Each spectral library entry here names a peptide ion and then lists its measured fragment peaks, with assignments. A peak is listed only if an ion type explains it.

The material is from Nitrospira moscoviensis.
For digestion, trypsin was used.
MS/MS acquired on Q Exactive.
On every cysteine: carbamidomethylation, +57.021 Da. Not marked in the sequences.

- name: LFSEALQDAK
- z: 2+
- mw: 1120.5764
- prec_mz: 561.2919
#peak_mz, RelativeIntensity (%), label
84.045, 8, immonium E-H2O
84.081, 17, immonium K-NH3
86.096, 100, immonium L/I
101.071, 11, immonium Q
102.055, 2, immonium E
120.080, 70, immonium F
129.102, 18, y(1)-H2O
130.086, 5, y(1)-NH3
147.112, 11, y(1)
189.086, 4, int. SE-CO
200.138, 2, y(2)-H2O
217.081, 6, int. SE
218.149, 9, y(2)
233.163, 51, a(2)
235.106, 3, int. FS
244.091, 4, int. QD
261.157, 12, b(2)
288.117, 11, int. SEA
313.186, 3, int. ALQ
333.175, 10, y(3)
428.210, 4, int. ALQD
435.182, 2, int. FSEA
443.221, 3, y(4)-H2O
444.207, 6, y(4)-NH3
461.234, 9, y(4)
574.314, 7, y(5)
645.353, 8, y(6)
774.399, 3, y(7)
861.429, 20, y(8)
1008.484, 4, y(9)
How sure: 99%

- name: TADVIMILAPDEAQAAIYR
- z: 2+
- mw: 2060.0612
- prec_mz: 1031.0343
#peak_mz, RelativeIntensity (%), label
155.080, 5, b(2)-H2O
173.091, 8, b(2)
175.118, 15, y(1)
213.158, 7, int. VI
217.134, 6, int. IM-CO
245.130, 10, int. IM
284.122, 8, int. APD
286.139, 9, int. ADV
288.117, 40, b(3)
338.179, 7, y(2)
344.199, 6, int. VIM
358.214, 8, int. IMI
359.189, 20, a(4)
369.176, 11, b(4)-H2O
387.185, 27, b(4)
399.222, 7, int. ADVI
413.168, 5, int. APDE
459.225, 6, int. DVIM
482.259, 12, b(5)-H2O
500.272, 15, b(5)
603.317, 6, a(6)
613.300, 10, b(6)-H2O
631.309, 17, b(6)
726.381, 5, b(7)-H2O
744.398, 7, b(7)
792.431, 12, y(7)
921.475, 29, y(8)
1133.551, 100, y(10)
1204.588, 64, y(11)
1317.672, 47, y(12)
1430.762, 22, y(13)
How sure: 99%

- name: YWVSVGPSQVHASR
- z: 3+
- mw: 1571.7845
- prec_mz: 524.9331
#peak_mz, RelativeIntensity (%), label
110.071, 14, immonium H
127.086, 10, int. GP-CO
129.102, 25, int. VG-CO
136.075, 100, immonium Y
155.080, 8, int. GP
157.096, 6, int. VG
159.091, 30, immonium W
159.112, 44, int. VS-CO
169.096, 5, int. VS-H2O
175.118, 16, y(1)
185.091, 5, int. PS
187.106, 26, int. VS
216.097, 5, int. SQ
226.117, 9, int. SVG-H2O
244.128, 10, int. SVG
262.151, 12, y(2)
322.153, 62, a(2)
333.187, 21, y(3)
343.197, 5, int. VSVG
350.148, 49, b(2)
370.170, 5, int. GPSQ
383.700, 8, y(7)-H2O 2+
392.707, 8, y(7) 2+
441.232, 42, y(8) 2+
452.220, 7, int. SQVH
460.738, 6, y(9)-H2O 2+
461.233, 11, y(9)-NH3 2+
469.741, 65, y(9) 2+
470.244, 72, y(4)
519.279, 12, y(10) 2+
562.792, 7, y(11) 2+
569.314, 25, y(5)
697.367, 14, y(6)
784.398, 23, y(7)
881.453, 28, y(8)
938.474, 50, y(9)
1124.577, 6, y(11)
How sure: 99%

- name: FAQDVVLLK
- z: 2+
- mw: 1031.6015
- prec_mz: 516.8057
#peak_mz, RelativeIntensity (%), label
72.081, 23, immonium V
84.045, 4, immonium Q-NH3
84.081, 7, immonium K-NH3
86.097, 100, immonium L/I
88.039, 1, immonium D
101.071, 7, immonium Q
120.080, 39, immonium F
129.102, 9, y(1)-H2O
130.086, 5, y(1)-NH3
147.112, 10, y(1)
191.117, 11, a(2)
219.112, 4, b(2)
260.196, 3, y(2)
314.169, 3, int. DVV
343.159, 2, int. QDV
373.280, 3, y(3)
427.252, 2, int. DVVL
668.432, 3, y(6)-H2O
686.435, 2, y(6)
814.491, 2, y(7)
How sure: 99%